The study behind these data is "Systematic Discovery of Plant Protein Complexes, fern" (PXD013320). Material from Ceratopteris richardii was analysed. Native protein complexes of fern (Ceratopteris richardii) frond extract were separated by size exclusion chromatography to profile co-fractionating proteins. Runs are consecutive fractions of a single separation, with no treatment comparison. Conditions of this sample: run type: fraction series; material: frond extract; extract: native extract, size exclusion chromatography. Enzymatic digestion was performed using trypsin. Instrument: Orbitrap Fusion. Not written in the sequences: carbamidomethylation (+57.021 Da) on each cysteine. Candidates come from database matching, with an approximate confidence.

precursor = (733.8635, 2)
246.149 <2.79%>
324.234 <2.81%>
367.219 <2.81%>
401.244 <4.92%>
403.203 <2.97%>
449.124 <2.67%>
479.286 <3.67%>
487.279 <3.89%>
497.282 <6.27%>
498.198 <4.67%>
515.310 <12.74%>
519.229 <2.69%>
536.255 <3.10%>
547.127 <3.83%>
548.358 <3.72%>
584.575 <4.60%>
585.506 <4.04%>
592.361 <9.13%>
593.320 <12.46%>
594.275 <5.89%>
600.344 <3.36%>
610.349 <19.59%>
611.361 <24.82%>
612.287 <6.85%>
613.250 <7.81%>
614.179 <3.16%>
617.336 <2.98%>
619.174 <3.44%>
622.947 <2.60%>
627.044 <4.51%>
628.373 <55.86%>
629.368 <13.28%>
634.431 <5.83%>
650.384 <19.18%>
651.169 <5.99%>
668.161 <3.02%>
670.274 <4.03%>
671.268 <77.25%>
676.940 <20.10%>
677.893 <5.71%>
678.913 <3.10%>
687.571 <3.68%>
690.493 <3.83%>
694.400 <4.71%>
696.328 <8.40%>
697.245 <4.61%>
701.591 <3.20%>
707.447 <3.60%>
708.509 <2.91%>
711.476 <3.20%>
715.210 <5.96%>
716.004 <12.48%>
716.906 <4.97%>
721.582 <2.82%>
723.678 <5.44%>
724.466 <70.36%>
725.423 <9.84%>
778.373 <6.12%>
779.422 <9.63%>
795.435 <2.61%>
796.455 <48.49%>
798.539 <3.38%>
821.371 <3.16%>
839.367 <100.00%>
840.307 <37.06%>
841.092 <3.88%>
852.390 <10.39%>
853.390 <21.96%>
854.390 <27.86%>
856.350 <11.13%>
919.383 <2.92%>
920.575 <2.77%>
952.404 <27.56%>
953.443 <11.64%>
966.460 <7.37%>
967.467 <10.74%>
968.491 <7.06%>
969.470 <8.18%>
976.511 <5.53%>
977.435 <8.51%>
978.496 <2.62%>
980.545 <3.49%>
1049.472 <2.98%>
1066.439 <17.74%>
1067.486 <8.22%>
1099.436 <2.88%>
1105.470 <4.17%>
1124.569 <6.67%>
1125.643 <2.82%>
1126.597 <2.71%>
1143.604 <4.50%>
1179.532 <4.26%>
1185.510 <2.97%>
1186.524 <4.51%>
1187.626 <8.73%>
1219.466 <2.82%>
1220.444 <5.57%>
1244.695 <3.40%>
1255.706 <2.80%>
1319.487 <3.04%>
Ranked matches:
1. STVINLPAPSYTM(ox)G (0.99)
Modified residues: oxidation on M13
Chemical formula: C64H103N15O22S
Monoisotopic mass: 1465.7123 Da
Precursor mass error: +0.1 ppm
Residues the ladder does not order: S1-I4, N5-L6, P9-S10, M13-G14
Interpreted peaks: 671.268 is y6 | 839.367 is y8 | 401.244 is b4 | 628.373 is b6 | 725.423 is b7 | 796.455 is b8 | 980.545 is b10 | 1143.604 is b11 | 1244.695 is b12 | 821.371 is y8-H2O | 1049.472 is y10-NH3 | 497.282 is b5-H2O | 610.349 is b6-H2O | 611.361 is b6-NH3 | 779.422 is b8-NH3 | 1126.597 is b11-NH3 | 629.368 is b6 M+1